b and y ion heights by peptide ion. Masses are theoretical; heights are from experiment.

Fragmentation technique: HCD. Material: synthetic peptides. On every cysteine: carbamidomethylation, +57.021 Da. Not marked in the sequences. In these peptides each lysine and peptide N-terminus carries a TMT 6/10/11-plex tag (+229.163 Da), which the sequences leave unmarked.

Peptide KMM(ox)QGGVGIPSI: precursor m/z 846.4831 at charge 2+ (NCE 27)
219.134(2) "y2"
316.187(37) "y3"
429.271(1) "y4"
554.306(1) "b6++"
603.841(7) "b7++"
632.351(27) "b8++"
688.893(100) "b9++"
780.936(6) "b11++"
1206.674(2) "b7"
1263.695(1) "b8"
1376.779(9) "b9"

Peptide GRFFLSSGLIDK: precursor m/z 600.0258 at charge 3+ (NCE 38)
222.150(9) "b2++"
295.684(3) "b3++"
302.697(4) "y3++"
369.218(7) "b4++"
376.276(89) "y1"
425.760(9) "b5++"
443.293(3) "b2"
469.276(12) "b6++"
491.303(100) "y2"
512.792(9) "b7++"
541.303(45) "b8++"
590.361(9) "b3"
597.845(52) "b9++"
604.387(76) "y3"
654.387(17) "b10++"
711.901(48) "b11++"
717.471(12) "y4"
774.492(18) "y5"
850.514(5) "b5"
861.524(13) "y6"
948.556(15) "y7"
1081.599(12) "b8"
1194.683(13) "b9"

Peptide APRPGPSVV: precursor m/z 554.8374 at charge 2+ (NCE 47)
118.086(6) "y1"
217.155(12) "y2"
301.207(100) "b1"
304.187(2) "y3"
326.211(2) "b4++"
354.721(6) "b5++"
401.239(20) "y4"
403.248(7) "b6++"
446.764(9) "b7++"
458.261(5) "y5"
496.298(2) "b8++"
554.361(4) "b3"
555.314(63) "y6"
711.415(2) "y7"
808.468(21) "y8"

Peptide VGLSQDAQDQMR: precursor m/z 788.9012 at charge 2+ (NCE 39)
175.119(38) "y1"
306.159(7) "y2"
329.239(38) "b1"
386.260(35) "b2"
434.218(100) "y3"
499.344(34) "b3"
549.245(7) "y4"
586.376(19) "b4"
714.435(11) "b5"
748.341(93) "y6"
829.462(57) "b6"
863.368(10) "y7"
900.499(20) "b7"
1028.557(10) "b8"
1078.458(21) "y9"
1143.584(26) "b9"
1248.564(34) "y11"
1271.643(5) "b10"
1402.683(6) "b11"

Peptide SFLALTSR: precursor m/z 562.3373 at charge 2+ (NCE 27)
175.119(100) "y1"
262.151(8) "y2"
317.202(32) "b1"
363.199(9) "y3"
464.271(19) "b2"
577.355(29) "b3"
648.392(56) "b4"
660.404(17) "y6"
761.476(62) "b5"
807.472(28) "y7"
862.524(28) "b6"
949.556(23) "b7"

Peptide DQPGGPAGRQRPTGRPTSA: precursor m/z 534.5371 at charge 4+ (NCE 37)
266.148(9) "y5++"
345.197(32) "b1"
471.759(21) "y9++"
473.256(100) "b2"
484.599(5) "y14+++"
503.606(5) "y15+++"
531.289(76) "y5"
533.286(20) "b9++"
535.620(65) "b14+++"
535.789(36) "y10++"
554.964(37) "y17+++"
597.315(9) "b10++"
597.650(38) "y18+++"
627.330(17) "b4"
684.351(48) "b5"
726.395(4) "y14++"
783.416(3) "y16++"
786.410(2) "y8"
802.926(2) "b14++"
831.943(4) "y17++"

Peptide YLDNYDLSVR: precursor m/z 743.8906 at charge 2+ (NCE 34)
175.119(38) "y1"
274.187(3) "y2"
361.219(6) "y3"
393.234(30) "b1"
474.303(100) "y4"
506.318(15) "b2"
589.330(4) "y5"
621.345(48) "b3"
752.394(4) "y6"
866.437(45) "y7"
898.451(8) "b5"
981.464(11) "y8"
1013.478(68) "b6"
1094.548(17) "y9"
1126.562(10) "b7"
1213.594(11) "b8"
1312.662(6) "b9"

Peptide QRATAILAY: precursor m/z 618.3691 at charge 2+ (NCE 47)
182.081(83) "y1"
253.118(13) "y2"
343.711(49) "b4++"
358.229(31) "b1"
379.230(63) "b5++"
435.772(27) "b6++"
492.314(4) "b7++"
514.330(22) "b2"
585.367(4) "b3"
651.371(29) "y6"
686.415(53) "b4"
722.408(20) "y7"
757.452(100) "b5"
870.536(29) "b6"
983.620(4) "b7"

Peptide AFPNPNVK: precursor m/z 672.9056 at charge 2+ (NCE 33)
301.207(54) "b1"
376.276(41) "y1"
448.276(100) "b2"
449.271(26) "y6++"
475.344(8) "y2"
522.806(14) "y7++"
589.387(4) "y3"
659.371(27) "b4"
686.440(57) "y4"
800.483(9) "y5"
870.467(5) "b6"
897.536(83) "y6"
969.536(9) "b7"
1044.604(17) "y7"

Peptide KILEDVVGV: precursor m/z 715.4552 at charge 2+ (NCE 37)
175.108(3) "y2"
274.176(1) "y3"
471.823(4) "b4++"
529.337(100) "b5++"
578.871(27) "b6++"
587.428(1) "b1"
628.405(8) "b7++"
656.916(3) "b8++"
1057.666(4) "b5"
1156.734(1) "b6"